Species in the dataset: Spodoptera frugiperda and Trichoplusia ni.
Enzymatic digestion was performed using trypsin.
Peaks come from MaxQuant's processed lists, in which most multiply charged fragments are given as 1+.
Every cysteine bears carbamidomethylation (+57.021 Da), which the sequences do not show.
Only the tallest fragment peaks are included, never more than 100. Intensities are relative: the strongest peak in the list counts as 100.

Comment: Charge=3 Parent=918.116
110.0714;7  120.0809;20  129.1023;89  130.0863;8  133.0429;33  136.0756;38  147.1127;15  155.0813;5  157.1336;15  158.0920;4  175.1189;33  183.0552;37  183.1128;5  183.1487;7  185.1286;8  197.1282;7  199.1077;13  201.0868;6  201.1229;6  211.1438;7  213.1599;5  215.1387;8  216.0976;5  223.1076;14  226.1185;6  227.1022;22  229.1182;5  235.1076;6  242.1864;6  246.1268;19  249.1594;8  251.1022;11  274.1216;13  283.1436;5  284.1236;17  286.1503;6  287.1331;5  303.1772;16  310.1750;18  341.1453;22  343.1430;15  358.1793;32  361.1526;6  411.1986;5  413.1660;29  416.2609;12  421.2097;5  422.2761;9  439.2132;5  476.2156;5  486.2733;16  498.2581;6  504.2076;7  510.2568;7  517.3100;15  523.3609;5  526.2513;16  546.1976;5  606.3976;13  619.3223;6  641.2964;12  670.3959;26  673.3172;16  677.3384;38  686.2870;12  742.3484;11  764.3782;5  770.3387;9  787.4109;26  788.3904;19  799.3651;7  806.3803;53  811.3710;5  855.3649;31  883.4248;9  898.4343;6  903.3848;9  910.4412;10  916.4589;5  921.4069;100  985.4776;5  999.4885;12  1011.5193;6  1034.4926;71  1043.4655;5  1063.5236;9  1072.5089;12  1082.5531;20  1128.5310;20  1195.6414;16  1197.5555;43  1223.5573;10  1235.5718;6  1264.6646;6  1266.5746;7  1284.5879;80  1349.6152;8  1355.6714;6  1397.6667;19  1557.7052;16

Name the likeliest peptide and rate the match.
ALKPIM[Oxidation]PGEEICISYLDECTLQR (prob. 99%)

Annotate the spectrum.
mz,ion
133.0429,imm(C(cam))
136.0756,imm(Y)
155.0813,internal-PG
157.1336,a2
158.0920,y1-NH3
175.1189,y1
183.1128,internal-IS-H2O
183.1487,internal-PI-CO
185.1286,b2
197.1282,b4-NH3(2+)
201.1229,internal-IS
211.1438,internal-PI
215.1387,internal-TL
223.1076,internal-SY-CO
229.1182,internal-LD
242.1864,internal-LK
246.1268,internal-IC-CO
251.1022,internal-SY
274.1216,internal-IC
284.1236,internal-PGE
286.1503,y2-NH3
303.1772,y2
343.1430,internal-CIS-H2O
358.1793,internal-PIM[Oxidation]
361.1526,internal-CIS
413.1660,internal-PGEE
416.2609,y3
486.2733,internal-KPIM[Oxidation]
517.3100,y4
523.3609,b5
526.2513,internal-PGEEI
606.3976,b6-CH4SO
641.2964,internal-PIM[Oxidation]PGE
670.3959,b6
677.3384,y5
806.3803,y6
916.4589,b16(2+)
921.4069,y7
1034.4926,y8
1082.5531,b10
1195.6414,b11
1197.5555,y9
1266.5746,y10-H2O
1284.5879,y10
1355.6714,b12
1397.6667,y11
1557.7052,y12

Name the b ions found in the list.
b2, b5, b6, b10, b11, b12 and b16.

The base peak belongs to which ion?
The identity of the m/z 921.4069 peak is y7: the last 7 residues (DECTLQR), charge 1+.

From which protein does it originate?
Protein-lysine N-trimethyltransferase SMYD5 (LOC118276354, A0A2H1VJK9, Spodoptera frugiperda), residues 316 to 338.